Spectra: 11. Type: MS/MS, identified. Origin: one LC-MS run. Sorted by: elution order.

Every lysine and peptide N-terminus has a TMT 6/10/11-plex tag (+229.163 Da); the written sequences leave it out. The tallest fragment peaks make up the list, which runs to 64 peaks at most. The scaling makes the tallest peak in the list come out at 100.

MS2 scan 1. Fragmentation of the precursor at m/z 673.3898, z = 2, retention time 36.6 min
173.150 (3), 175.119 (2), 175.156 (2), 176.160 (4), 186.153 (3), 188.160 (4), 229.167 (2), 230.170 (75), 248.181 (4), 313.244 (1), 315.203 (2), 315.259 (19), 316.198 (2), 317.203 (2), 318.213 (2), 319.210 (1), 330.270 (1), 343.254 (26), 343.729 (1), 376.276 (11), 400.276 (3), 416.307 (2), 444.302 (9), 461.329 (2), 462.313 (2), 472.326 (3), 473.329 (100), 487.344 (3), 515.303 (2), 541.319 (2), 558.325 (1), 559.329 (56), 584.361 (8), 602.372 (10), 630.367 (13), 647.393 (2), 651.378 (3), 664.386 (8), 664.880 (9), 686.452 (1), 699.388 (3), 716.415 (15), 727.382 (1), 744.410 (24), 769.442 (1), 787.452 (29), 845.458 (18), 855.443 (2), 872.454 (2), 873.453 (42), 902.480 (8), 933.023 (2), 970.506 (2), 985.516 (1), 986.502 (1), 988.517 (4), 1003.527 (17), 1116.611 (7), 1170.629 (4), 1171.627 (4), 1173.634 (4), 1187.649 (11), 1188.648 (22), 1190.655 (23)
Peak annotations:
230.170 cleaved tag
315.259 a1
343.254 b1
376.276 y1
416.307 a2
444.302 b2
473.329 y2
541.319 b3-H2O
559.329 b3
584.361 y3-H2O
602.372 y3
630.367 b4
664.386 parent-H2O(2+)
664.880 parent-NH3(2+)
699.388 y4-NH3
716.415 y4
727.382 b5-NH3
744.410 b5
769.442 y5-H2O
787.452 y5
845.458 a6
855.443 b6-H2O
873.453 b6
902.480 y6
970.506 b7
985.516 y7-H2O
986.502 y7-NH3
1003.527 y7
Interpretation: LTDANEPK - almost certain, 99%
Elemental formula: C53[13C]8H102N12[15N]2O19 | Share of listed intensity explained: 78%

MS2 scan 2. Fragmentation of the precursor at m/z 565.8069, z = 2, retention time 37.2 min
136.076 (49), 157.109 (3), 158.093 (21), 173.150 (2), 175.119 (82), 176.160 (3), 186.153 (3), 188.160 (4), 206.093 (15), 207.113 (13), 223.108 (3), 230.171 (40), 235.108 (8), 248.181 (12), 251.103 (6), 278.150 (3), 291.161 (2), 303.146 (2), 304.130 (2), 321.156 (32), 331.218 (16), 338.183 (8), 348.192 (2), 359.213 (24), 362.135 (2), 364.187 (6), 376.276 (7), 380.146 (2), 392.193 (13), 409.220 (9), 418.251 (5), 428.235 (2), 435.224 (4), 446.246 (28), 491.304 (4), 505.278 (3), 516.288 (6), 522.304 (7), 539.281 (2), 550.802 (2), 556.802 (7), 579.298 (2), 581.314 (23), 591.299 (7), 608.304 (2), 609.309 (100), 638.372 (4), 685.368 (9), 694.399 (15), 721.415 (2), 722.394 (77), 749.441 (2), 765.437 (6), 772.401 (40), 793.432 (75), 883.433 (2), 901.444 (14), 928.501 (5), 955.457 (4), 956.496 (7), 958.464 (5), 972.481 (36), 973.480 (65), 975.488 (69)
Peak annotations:
136.076 immonium Y
157.109 y1-H2O
158.093 y1-NH3
175.119 y1
207.113 AY-CO internal
223.108 SY-CO internal
230.171 cleaved tag
235.108 AY internal
251.103 SY internal
321.156 y2-NH3
331.218 a1
338.183 y2
348.192 YIA internal
359.213 b1
364.187 SYI internal
392.193 y3-NH3
409.220 y3
418.251 a2
428.235 b2-H2O
435.224 SYIA internal
446.246 b2
505.278 y4-NH3
522.304 y4
556.802 parent-H2O(2+)
581.314 a3
591.299 b3-H2O
609.309 b3
685.368 y5
694.399 a4
722.394 b4
765.437 a5
772.401 y6
793.432 b5
928.501 a6
956.496 b6
Interpretation: ESYIAYR - almost certain, 99%
Elemental formula: C49[13C]4H80N11[15N]O15 | Share of listed intensity explained: 73%

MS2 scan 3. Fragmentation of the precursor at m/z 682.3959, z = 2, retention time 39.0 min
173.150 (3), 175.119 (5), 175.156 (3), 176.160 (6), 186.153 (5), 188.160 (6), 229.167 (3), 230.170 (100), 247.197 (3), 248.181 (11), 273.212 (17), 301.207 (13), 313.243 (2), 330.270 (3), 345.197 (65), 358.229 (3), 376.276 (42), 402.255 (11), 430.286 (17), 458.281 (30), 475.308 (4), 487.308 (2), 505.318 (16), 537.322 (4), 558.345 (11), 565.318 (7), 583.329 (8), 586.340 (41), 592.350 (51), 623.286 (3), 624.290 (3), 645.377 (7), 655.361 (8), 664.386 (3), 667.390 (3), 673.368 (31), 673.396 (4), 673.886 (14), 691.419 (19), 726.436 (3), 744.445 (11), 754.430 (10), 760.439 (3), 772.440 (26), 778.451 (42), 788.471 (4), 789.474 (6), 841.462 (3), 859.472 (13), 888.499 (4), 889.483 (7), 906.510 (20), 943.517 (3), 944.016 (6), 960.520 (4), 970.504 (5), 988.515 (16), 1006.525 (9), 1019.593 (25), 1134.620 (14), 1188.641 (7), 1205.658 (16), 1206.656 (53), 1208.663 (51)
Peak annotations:
230.170 cleaved tag
345.197 b1
376.276 y1
430.286 a2
458.281 b2
487.308 y2-H2O
505.318 y2
558.345 a3
586.340 b3
592.350 y3
645.377 a4
655.361 b4-H2O
673.368 b4
673.396 parent-H2O(2+)
673.886 parent-NH3(2+)
691.419 y4
744.445 a5
754.430 b5-H2O
760.439 y5-H2O
772.440 b5
778.451 y5
841.462 b6-H2O
859.472 b6
888.499 y6-H2O
889.483 y6-NH3
906.510 y6
960.520 a7
970.504 b7-H2O
988.515 b7
1019.593 y7
Interpretation: DLQSVSEK - almost certain, 99%
Elemental formula: C53[13C]8H104N12[15N]2O20 | Share of listed intensity explained: 69%

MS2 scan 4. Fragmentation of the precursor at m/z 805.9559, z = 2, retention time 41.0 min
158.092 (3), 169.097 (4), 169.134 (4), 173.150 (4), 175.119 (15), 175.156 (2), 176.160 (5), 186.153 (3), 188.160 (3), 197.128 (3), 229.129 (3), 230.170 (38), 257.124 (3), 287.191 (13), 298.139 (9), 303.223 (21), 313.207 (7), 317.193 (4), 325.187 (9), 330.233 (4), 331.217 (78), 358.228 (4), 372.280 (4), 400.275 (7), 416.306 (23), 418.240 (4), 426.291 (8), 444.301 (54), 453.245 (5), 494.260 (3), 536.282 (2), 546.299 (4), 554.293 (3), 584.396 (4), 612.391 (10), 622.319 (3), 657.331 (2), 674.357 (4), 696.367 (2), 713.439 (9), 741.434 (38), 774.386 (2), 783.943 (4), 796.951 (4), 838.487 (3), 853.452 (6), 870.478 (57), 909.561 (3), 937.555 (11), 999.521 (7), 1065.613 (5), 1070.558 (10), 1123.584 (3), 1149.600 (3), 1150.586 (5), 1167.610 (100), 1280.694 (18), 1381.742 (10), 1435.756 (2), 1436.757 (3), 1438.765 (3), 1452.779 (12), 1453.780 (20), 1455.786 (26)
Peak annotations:
158.092 y1-NH3
169.097 PA internal
169.134 PV-CO internal
175.119 y1
197.128 PV internal
229.129 y2-NH3
230.170 cleaved tag
257.124 QQ internal
298.139 PAE internal
303.223 a1
317.193 y3
325.187 PVQ internal
331.217 b1
416.306 a2
418.240 y4
426.291 b2-H2O
444.301 b2
453.245 PVQQ internal
494.260 PAEPV internal
546.299 y5
554.293 PVQQT internal
584.396 a4
612.391 b4
622.319 PAEPVQ internal
657.331 y6-NH3
674.357 y6
713.439 a5
741.434 b5
796.951 parent-H2O(2+)
838.487 b6
853.452 y8-NH3
870.478 y8
909.561 a7
937.555 b7
999.521 y9
1065.613 b8
1070.558 y10
1149.600 y11-H2O
1150.586 y11-NH3
1167.610 y11
1280.694 y12
Interpretation: TLPAEPVQQTAAR - almost certain, 99%
Elemental formula: C67[13C]4H120N19[15N]O22 | Share of listed intensity explained: 80%

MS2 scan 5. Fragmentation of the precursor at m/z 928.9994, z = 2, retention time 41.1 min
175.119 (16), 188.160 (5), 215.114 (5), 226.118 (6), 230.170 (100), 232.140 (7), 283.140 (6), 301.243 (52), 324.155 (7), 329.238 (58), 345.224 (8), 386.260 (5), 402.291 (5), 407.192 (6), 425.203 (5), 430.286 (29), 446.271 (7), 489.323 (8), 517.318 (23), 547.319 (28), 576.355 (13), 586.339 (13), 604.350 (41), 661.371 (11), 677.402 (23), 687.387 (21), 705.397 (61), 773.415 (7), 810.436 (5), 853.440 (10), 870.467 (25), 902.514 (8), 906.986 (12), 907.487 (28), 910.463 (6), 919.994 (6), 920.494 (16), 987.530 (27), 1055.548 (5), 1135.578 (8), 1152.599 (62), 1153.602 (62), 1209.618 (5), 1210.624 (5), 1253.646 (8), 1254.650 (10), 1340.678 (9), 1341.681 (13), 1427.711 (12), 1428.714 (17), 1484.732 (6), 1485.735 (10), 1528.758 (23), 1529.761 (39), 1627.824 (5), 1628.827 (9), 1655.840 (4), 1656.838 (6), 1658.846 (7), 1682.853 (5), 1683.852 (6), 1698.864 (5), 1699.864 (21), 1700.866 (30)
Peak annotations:
175.119 y1
215.114 y2-NH3
226.118 PQ internal
230.170 cleaved tag
232.140 y2
283.140 PQG internal
301.243 a1
324.155 PPE internal
329.238 b1
345.224 y3
402.291 a2
425.203 PPET internal
430.286 b2
446.271 y4
489.323 a3
517.318 b3
547.319 y5
576.355 a4
586.339 b4-H2O
604.350 b4
677.402 a5
687.387 b5-H2O
705.397 b5
773.415 y7
853.440 y8-NH3
870.467 y8
910.463 y9-NH3
919.994 parent-H2O(2+)
987.530 b8
1055.548 y10
1135.578 y11-NH3
1152.599 y11
1153.602 y11 M+1
1253.646 y12
1254.650 y12 M+1
1340.678 y13
1341.681 y13 M+1
1427.711 y14
1428.714 y14 M+1
1528.758 y15
1529.761 y15 M+1
Interpretation: VTSSTPQGPPETTLGR - almost certain, 99%
Elemental formula: C76[13C]4H134N21[15N]O28 | Share of listed intensity explained: 80%

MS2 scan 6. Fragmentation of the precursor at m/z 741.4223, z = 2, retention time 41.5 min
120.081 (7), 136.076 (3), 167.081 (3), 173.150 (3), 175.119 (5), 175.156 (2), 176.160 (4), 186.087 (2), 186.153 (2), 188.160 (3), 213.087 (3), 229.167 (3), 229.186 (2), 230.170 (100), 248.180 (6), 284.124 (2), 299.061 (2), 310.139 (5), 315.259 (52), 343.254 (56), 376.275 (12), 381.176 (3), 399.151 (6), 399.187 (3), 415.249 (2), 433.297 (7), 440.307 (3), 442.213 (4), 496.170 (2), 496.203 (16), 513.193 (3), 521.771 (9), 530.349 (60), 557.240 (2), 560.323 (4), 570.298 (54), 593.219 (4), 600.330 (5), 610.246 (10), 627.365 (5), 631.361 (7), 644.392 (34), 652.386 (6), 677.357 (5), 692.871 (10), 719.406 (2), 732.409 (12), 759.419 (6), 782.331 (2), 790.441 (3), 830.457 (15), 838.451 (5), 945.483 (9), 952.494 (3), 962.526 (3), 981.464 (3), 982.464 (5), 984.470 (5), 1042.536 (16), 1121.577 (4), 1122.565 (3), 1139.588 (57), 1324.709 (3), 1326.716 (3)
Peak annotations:
213.087 PD internal
230.170 cleaved tag
284.124 PDA internal
310.139 PPD internal
315.259 a1
343.254 b1
376.275 y1
381.176 PPDA internal
399.151 PDAD internal
433.297 y2
440.307 b2
496.203 PPDAD internal
513.193 PDADN internal
521.771 y8(2+)
530.349 y3
570.298 y9(2+)
610.246 PPDADN internal
627.365 y4-NH3
644.392 y4
652.386 b4
732.409 parent-H2O(2+)
759.419 y5
830.457 y6
838.451 b6
945.483 y7
952.494 b7
1042.536 y8
1121.577 y9-H2O
1122.565 y9-NH3
1139.588 y9
Interpretation: IPPDADNPGK - almost certain, 99%
Elemental formula: C60[13C]8H110N14[15N]2O20 | Share of listed intensity explained: 82%

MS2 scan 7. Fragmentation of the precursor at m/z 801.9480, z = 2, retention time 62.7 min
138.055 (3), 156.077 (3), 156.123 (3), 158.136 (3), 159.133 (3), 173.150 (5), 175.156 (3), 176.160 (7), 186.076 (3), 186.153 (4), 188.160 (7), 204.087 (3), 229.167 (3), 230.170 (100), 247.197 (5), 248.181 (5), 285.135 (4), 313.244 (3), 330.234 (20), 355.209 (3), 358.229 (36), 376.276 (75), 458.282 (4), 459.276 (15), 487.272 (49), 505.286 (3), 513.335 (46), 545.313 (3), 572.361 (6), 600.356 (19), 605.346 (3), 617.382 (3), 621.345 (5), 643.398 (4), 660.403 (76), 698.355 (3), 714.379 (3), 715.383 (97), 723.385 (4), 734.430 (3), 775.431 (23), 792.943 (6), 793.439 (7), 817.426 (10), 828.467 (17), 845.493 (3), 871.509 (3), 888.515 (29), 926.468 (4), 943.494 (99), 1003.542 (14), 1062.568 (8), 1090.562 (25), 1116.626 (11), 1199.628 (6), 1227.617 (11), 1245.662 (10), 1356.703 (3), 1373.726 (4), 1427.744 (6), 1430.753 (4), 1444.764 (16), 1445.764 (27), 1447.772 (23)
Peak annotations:
230.170 cleaved tag
285.135 FH internal
330.234 a1
358.229 b1
376.276 y1
459.276 a2
487.272 b2
513.335 y2
572.361 a3
600.356 b3
660.403 y3
698.355 b4-NH3
715.383 b4
775.431 y4
792.943 parent-H2O(2+)
793.439 parent-NH3(2+)
828.467 b5
888.515 y5
926.468 b6-NH3
943.494 b6
1003.542 y6
1062.568 a7
1090.562 b7
1116.626 y7
1199.628 a8
1227.617 b8
1245.662 y8
Interpretation: QELDIDFHK - almost certain, 99%
Elemental formula: C67[13C]8H117N15[15N]2O21 | Share of listed intensity explained: 80%

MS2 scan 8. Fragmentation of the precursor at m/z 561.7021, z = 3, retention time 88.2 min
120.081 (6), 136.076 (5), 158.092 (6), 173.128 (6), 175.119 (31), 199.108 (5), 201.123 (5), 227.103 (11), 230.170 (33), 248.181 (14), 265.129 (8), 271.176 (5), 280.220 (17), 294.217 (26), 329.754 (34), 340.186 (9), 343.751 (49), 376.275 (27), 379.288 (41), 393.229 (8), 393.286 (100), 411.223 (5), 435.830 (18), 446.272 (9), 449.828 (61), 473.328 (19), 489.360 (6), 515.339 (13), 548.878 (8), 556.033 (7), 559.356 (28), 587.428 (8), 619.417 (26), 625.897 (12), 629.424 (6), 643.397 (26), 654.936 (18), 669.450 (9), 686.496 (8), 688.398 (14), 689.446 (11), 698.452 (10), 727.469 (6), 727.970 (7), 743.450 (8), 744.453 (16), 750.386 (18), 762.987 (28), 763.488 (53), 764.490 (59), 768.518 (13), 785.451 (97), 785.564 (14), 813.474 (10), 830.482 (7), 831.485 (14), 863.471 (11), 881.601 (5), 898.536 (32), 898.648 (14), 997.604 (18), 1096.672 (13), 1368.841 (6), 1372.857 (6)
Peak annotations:
158.092 y1-NH3
173.128 SI-CO internal
175.119 y1
199.108 PE-CO internal
201.123 SI internal
227.103 PE internal
230.170 cleaved tag
271.176 y2-NH3
294.217 b1(2+)
340.186 LPE internal
343.751 b2(2+)
393.229 y7(2+)
393.286 b3(2+)
411.223 PELA internal
446.272 y4
449.828 b4(2+)
559.356 y5
587.428 b1
619.417 b7(2+)
654.936 b8(2+)
686.496 b2
688.398 y6
689.446 b9-H2O(2+)
698.452 b9(2+)
785.451 y7
785.564 b3
898.536 y8
898.648 b4
997.604 y9
1096.672 y10
Interpretation: KVVLPELASIR - almost certain, 99%
Elemental formula: C72[13C]8H141N17[15N]2O19 | Share of listed intensity explained: 56%

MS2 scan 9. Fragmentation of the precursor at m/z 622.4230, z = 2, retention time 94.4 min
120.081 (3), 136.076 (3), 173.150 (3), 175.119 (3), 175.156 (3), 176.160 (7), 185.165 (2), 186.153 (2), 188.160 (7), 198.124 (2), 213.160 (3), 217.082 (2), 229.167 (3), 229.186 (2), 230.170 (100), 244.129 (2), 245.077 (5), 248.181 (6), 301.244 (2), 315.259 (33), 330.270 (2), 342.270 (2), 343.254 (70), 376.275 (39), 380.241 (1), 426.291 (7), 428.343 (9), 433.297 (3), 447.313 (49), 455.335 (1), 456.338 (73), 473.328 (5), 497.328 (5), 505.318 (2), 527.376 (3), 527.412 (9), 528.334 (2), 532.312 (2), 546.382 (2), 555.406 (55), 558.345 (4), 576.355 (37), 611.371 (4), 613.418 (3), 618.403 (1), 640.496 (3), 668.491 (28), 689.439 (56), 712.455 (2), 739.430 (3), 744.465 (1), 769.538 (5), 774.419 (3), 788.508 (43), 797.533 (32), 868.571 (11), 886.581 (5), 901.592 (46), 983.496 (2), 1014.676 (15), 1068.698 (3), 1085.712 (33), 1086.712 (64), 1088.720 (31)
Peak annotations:
185.165 LV-CO internal
213.160 LV internal
230.170 cleaved tag
315.259 a1
343.254 b1
376.275 y1
428.343 a2
447.313 y2
456.338 b2
527.412 a3
555.406 b3
558.345 y3-H2O
576.355 y3
613.418 parent-H2O(2+)
640.496 a4
668.491 b4
689.439 y4
769.538 a5
788.508 y5
797.533 b5
868.571 b6
901.592 y6
Interpretation: LLVLEAK - almost certain, 99%
Elemental formula: C53[13C]8H108N10[15N]2O14 | Share of listed intensity explained: 73%

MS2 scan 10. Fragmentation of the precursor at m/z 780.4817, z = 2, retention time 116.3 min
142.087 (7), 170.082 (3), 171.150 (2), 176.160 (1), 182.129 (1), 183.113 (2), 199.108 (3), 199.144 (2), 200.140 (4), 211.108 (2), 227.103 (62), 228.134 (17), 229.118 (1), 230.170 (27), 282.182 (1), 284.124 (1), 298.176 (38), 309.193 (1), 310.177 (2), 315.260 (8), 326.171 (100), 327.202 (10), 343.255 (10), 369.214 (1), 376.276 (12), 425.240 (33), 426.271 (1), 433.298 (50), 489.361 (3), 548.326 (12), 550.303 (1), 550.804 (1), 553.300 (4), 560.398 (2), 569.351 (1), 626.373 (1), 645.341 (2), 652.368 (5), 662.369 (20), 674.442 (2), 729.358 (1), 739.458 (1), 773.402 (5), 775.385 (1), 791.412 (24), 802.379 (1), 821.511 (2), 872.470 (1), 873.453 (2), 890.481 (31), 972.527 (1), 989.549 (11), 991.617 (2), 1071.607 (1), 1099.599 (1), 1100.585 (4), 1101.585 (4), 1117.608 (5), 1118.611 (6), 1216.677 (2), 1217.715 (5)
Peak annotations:
230.170 cleaved tag
315.260 a1
343.255 b1
376.276 y1
489.361 y2
560.398 y3
569.351 b3
626.373 b4
674.442 y4
739.458 b5
821.511 y5
991.617 y7
1071.607 b8
1217.715 y9
Interpretation: LPEGLFNAIK - highly likely, 90%
Elemental formula: C68[13C]8H124N14[15N]2O18 | Share of listed intensity explained: 14%

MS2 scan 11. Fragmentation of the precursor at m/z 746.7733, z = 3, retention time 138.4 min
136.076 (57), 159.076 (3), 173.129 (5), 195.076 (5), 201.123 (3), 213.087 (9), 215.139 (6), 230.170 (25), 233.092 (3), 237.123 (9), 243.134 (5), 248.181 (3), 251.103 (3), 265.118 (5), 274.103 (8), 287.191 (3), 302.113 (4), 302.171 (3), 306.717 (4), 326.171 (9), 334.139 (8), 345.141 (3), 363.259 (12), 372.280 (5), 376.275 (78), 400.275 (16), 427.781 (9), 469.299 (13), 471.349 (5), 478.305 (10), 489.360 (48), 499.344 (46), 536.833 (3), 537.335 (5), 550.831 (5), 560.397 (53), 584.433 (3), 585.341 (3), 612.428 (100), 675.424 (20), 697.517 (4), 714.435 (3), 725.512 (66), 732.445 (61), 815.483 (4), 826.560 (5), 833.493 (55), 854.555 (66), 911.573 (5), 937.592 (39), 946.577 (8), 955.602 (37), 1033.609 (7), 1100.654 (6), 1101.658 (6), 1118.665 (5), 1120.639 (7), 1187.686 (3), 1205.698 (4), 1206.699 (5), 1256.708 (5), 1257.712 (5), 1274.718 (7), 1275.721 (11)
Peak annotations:
136.076 immonium Y
159.076 TG internal
173.129 SL-CO internal
201.123 SL internal
215.139 LT internal
230.170 cleaved tag
233.092 YS-H2O internal
237.123 TY-CO internal
243.134 LE internal
251.103 YS internal
265.118 TY internal
274.103 TGD internal
287.191 b1
302.171 SLT internal
345.141 TGDA internal
372.280 a2
376.275 y1
400.275 b2
471.349 a3
489.360 y2
499.344 b3
560.397 y3
584.433 a4
612.428 b4
675.424 y4
697.517 a5
714.435 y5-H2O
725.512 b5
732.445 y5
815.483 y6-H2O
826.560 a6
833.493 y6
854.555 b6
937.592 b7-H2O
946.577 y7
955.602 b7
1033.609 y8
1100.654 b8-H2O
1101.658 b8-H2O M+1
1118.665 b8
1120.639 y9
1187.686 b9-H2O
1205.698 b9
1206.699 b9 M+1
1274.718 b10-H2O
1275.721 b10-H2O M+1
Interpretation: GLVLLETYSSLTGDALK - almost certain, 99%
Elemental formula: C96[13C]8H174N20[15N]2O31 | Share of listed intensity explained: 89%

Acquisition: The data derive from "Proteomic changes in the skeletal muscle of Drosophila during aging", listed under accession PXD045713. The analysed material came from Drosophila melanogaster. Conditions of this sample: run type: fraction series; strain: w1118; material: thorax (skeletal muscle), male; mixed conditions: age 1 week and 8 weeks; fraction: 12. For digestion, trypsin was used. Fragmentation: HCD; instrument: Orbitrap Fusion.